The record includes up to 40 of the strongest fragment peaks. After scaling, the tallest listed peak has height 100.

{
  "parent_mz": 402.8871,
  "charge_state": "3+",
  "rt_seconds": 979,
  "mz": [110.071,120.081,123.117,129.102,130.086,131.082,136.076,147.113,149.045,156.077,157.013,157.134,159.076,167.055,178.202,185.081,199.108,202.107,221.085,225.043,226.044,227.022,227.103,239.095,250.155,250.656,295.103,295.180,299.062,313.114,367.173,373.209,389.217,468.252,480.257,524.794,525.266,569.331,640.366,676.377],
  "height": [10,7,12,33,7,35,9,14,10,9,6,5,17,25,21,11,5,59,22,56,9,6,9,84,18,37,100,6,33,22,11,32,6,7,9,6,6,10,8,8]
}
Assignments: {"147.11": "y1+ +K", "373.21": "y3+ +PE", "569.33": "y5+ +PV", "640.37": "y6+ +A", "389.22": "y7++ +H", "468.25": "y9++ +GT", "524.79": "y10++ +L", "159.08": "b2+ +SA", "129.10": "y1-H2O+", "130.09": "y1-NH3+", "131.08": "a2+", "110.07": "imm(H)"}
First choice: SALGTHAPVPEK [99%]
Explained intensity: 23% | Bond coverage: 7 of 11 | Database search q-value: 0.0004 | Measured neutral mass: 1205.639 Da | Residues whose order the peaks leave open: S1-A2, G4-T5, P8-V9, P10-E11

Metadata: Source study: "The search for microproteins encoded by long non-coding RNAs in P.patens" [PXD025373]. Biological source: Physcomitrium patens. Peptidomic mass spectrometry of the moss Physcomitrella patens was used to validate translation of small open reading frames predicted in long non-coding RNAs. Endogenous peptide extraction as described previously; LC-MS/MS on a Q Exactive HF. Sample details: material: gametophore; extract: endogenous peptides. Keep in mind that nobody digested this sample with a protease before measuring it. The measurements used Q Exactive HF as the mass spectrometer and HCD for fragmentation.